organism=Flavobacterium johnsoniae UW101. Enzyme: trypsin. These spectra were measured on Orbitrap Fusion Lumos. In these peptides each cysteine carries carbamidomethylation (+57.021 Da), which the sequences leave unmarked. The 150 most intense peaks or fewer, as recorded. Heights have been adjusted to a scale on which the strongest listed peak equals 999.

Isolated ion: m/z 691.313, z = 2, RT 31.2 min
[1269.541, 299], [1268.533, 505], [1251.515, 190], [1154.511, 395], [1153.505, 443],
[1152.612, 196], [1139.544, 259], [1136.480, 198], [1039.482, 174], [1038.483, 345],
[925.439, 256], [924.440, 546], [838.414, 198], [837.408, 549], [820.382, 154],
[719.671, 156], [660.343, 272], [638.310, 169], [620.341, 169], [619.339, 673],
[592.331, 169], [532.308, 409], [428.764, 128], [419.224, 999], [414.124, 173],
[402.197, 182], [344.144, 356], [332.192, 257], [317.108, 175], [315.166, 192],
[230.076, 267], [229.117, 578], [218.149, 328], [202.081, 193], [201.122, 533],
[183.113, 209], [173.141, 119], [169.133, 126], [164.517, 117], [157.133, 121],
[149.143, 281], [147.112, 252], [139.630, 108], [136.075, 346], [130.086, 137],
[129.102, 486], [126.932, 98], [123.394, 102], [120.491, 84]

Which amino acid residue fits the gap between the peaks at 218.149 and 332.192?
A gap of 114.043 fits asparagine (N), residue mass 114.043.

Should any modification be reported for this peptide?
Yes, report dioxidation on W6.

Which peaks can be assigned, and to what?
ion	m/z
y(4)+	419.22
y(6)+	619.34
b(2)+	229.12
y(7)+	837.41
y(8)+	924.44
a(2)+	201.12
y(11)+	1268.53
y(1)-H2O+	129.10
y(10)+	1153.51
y(5)+	532.31
y(10)+ isotope	1154.51
b(3)+	344.14
y(9)+	1038.48
y(2)+	218.15
y(11)+ isotope	1269.54
internal DN	230.08
y(3)+	332.19
y(8)+ isotope	925.44
y(1)+	147.11
y(10)-NH3+	1136.48
y(7)+ isotope	838.41
internal NS	202.08
y(3)-NH3+	315.17
y(11)-NH3+	1251.52
y(4)-NH3+	402.20
internal DNS	317.11
y(9)+ isotope	1039.48
y(6)+ isotope	620.34
y(7)-NH3+	820.38
y(1)-NH3+	130.09

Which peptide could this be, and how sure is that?
LDDNSW[Dioxidation]SISNAK
Estimated confidence: probable

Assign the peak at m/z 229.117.
The identity of the m/z 229.117 peak is b(2)+: the first 2 residues (LD), charge 1+.

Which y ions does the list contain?
y1, y2, y3, y4, y5, y6, y7, y8, y9, y10 and y11.

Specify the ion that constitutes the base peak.
The ion at m/z 419.224 is y(4)+, corresponding to the last 4 residues (SNAK), charge 1+.